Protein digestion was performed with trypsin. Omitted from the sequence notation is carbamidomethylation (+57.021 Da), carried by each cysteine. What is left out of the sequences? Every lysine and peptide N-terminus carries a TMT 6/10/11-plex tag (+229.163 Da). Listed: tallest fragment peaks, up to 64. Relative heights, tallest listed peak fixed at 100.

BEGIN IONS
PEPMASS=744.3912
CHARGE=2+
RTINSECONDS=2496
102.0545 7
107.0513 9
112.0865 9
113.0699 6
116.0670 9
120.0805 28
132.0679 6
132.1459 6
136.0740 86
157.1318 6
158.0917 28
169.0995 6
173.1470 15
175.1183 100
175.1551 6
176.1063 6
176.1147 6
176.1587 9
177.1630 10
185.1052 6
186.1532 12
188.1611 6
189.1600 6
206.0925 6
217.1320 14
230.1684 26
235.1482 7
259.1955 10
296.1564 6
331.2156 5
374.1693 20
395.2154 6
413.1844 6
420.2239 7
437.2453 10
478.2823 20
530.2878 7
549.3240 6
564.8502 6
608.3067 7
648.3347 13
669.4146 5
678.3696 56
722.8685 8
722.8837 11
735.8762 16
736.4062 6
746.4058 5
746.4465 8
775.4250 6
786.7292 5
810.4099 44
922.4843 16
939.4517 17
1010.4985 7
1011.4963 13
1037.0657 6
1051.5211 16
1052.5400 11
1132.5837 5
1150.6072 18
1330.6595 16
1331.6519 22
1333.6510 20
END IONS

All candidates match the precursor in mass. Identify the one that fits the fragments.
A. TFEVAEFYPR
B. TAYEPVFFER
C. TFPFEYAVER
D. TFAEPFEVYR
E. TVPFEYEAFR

Choice D, TFAEPFEVYR. How many b and y ions match? 4 for A, 2 for B, 4 for C, 13 for D and 2 for E.

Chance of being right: 0.99
Assignments:
mz,ion
175.1183,y1
437.2453,y3
810.4099,y6
939.4517,y7
1010.4985,y8
331.2156,b1
478.2823,b2
549.3240,b3
678.3696,b4
775.4250,b5
922.4843,b6
1051.5211,b7
1150.6072,b8
158.0917,y1-NH3
420.2239,y3-NH3
1132.5837,b8-H2O
735.8762,prec-NH3^2
374.1693,internal-EPF
102.0545,immonium E
112.0865,immonium R-NH3
120.0805,immonium F
136.0740,immonium Y
230.1684,whole tag